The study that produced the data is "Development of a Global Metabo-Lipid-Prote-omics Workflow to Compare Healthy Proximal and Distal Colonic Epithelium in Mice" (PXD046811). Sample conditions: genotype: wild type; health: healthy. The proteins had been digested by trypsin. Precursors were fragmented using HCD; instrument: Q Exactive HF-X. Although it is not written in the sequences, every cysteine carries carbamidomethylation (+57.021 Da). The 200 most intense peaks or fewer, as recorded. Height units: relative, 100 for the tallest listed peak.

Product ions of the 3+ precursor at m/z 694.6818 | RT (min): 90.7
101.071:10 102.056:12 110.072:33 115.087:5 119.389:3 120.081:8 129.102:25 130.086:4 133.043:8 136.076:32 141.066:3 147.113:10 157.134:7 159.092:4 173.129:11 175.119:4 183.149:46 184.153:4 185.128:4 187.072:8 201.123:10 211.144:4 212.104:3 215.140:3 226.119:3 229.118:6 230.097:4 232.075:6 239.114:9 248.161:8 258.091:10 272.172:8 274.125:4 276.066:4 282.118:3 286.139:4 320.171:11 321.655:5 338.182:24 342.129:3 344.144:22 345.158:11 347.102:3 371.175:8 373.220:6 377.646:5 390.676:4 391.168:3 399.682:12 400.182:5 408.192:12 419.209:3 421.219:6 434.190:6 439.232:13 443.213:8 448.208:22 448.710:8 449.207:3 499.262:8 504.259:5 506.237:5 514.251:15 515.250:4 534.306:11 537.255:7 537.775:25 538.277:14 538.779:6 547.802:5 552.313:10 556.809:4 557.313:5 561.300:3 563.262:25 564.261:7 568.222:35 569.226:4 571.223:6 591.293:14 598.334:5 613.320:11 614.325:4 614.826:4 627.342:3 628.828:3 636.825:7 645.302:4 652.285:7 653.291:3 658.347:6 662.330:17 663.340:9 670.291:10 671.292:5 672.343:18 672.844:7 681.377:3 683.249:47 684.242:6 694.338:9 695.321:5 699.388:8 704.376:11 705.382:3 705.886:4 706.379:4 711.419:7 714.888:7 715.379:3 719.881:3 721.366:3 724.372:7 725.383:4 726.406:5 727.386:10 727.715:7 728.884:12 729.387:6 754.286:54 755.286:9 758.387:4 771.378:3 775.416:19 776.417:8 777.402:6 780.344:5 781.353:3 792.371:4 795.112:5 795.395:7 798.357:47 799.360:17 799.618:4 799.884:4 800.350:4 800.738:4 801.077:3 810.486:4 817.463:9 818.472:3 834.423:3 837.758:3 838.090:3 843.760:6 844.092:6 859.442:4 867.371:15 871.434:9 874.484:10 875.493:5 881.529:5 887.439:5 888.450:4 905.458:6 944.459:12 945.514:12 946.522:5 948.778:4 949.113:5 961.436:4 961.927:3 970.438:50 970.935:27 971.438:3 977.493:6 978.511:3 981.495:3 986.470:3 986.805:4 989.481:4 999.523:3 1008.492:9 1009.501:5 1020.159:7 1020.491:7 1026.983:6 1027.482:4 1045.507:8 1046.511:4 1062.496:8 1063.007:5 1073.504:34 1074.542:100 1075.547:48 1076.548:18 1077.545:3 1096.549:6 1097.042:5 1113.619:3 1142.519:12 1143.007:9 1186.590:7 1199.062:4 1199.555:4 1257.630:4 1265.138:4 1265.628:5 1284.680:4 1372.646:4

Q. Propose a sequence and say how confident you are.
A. GSHMGTVQPIPCLLSMPTR
Assignment confidence: 98%
Next best: none

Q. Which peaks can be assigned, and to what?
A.
m/z 175.119: y1
m/z 373.220: y3
m/z 504.259: y4
m/z 591.293: y5
m/z 704.376: y6
m/z 817.463: y7
m/z 977.493: y8
m/z 1074.542: y9
m/z 537.775: y9^2
m/z 1284.680: y11
m/z 282.118: b3
m/z 670.291: b7
m/z 798.357: b8
m/z 399.682: b8^2
m/z 448.208: b9^2
m/z 1008.492: b10
m/z 652.285: b7-H2O
m/z 780.344: b8-H2O
m/z 390.676: b8-H2O^2
m/z 391.168: b8-NH3^2
m/z 371.175: int(IPC)
m/z 101.071: imm(Q)
m/z 110.072: imm(H)
m/z 133.043: imm(C(cam))
m/z 400.182: b8^2 isotope
m/z 448.710: b9^2 isotope
m/z 449.207: b9^2 2nd isotope
m/z 538.277: y9^2 isotope
m/z 538.779: y9^2 2nd isotope
m/z 653.291: b7-H2O isotope
m/z 671.292: b7 isotope
m/z 705.382: y6 isotope
m/z 781.353: b8-H2O isotope
m/z 799.360: b8 isotope
m/z 818.472: y7 isotope
m/z 1009.501: b10 isotope
m/z 1075.547: y9 isotope
m/z 1076.548: y9 2nd isotope
m/z 1077.545: y9 3rd isotope
Probable second peptide in the scan: DLDVAVLVGSM[Oxidation]PR (2+, m/z 694.37): b2 229.118, y2 272.172, b3 344.144, y3 419.209, b4 443.213, y4 506.237, b5 514.251, y5 563.262, b6 613.320, y6 662.330, b7 726.406, y7 775.416, y8 874.484, y9 945.514